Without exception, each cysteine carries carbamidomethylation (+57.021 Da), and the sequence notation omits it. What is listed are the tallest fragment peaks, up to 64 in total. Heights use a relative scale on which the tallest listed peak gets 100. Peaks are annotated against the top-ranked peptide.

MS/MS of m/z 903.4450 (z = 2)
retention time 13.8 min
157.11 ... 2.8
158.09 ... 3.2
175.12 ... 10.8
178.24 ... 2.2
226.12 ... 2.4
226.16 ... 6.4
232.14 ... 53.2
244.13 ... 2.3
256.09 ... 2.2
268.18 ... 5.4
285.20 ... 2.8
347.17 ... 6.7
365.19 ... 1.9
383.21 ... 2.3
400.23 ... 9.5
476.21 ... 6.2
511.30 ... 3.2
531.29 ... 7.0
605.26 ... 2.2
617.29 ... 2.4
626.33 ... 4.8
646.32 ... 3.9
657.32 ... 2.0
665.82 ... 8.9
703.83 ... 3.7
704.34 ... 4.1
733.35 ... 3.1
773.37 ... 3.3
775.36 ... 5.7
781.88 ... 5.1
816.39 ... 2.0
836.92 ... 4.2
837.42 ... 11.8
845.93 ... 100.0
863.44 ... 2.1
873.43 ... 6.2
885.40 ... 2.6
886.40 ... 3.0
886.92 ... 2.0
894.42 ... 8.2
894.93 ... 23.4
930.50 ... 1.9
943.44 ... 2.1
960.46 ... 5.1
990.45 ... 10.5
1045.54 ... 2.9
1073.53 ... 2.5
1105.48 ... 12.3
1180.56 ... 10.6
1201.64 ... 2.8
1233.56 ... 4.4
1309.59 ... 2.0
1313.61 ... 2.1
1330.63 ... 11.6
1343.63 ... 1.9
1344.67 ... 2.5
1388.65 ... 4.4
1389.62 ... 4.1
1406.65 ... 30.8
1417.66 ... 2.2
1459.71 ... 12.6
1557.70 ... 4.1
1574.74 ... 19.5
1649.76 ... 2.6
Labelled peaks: 175.12 -> y1+; 232.14 -> y2+; 347.17 -> y3+; 476.21 -> y4+; 605.26 -> y5+; 733.35 -> y6+; 1180.56 -> y10+; 1309.59 -> y11+; 1406.65 -> y12+; 703.83 -> y12++; 781.88 -> y13++; 845.93 -> y14++; 244.13 -> b2+; 400.23 -> b3+; 626.33 -> b5+; 960.46 -> b8+; 1073.53 -> b9+; 1201.64 -> b10+; 1459.71 -> b12+; 1574.74 -> b13+; 816.39 -> b14++; 157.11 -> y1-H2O+; 158.09 -> y1-NH3+; 1388.65 -> y12-H2O+; 1389.62 -> y12-NH3+; 773.37 -> y13-NH3++; 836.92 -> y14-H2O++; 837.42 -> y14-NH3++; 226.12 -> b2-H2O+; 383.21 -> b3-NH3+; 943.44 -> b8-NH3+; 657.32 -> b11-NH3++; 1557.70 -> b13-NH3+; 1045.54 -> a9+; 894.42 -> p-H2O++; 894.93 -> p-NH3++; 285.20 -> internal-KR; 511.30 -> internal-KRPE
First choice: DKRPEGYNLKEEDGR
How sure: 99%
Chemical formula: C75H120N24O28
Calculated monoisotopic mass: 1804.8704 Da
Matched intensity: 76%
Backbone bonds with an ion: 12 of 14
Protein's organism: Mus musculus
Order not shown by the fragments: G6-N8

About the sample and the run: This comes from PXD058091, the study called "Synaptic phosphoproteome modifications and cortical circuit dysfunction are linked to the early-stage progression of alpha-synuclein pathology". Organism of origin: Mus musculus. Recorded for this sample: strain: C57; material: sensorimotor cortex homogenate; treatment: alpha-synuclein preformed fibrils; time: 3 months post-injection; extract: phosphopeptide enrichment (PolyMAC). Peptides were generated by digestion with trypsin. Fragmentation: HCD; instrument: Orbitrap Fusion Lumos.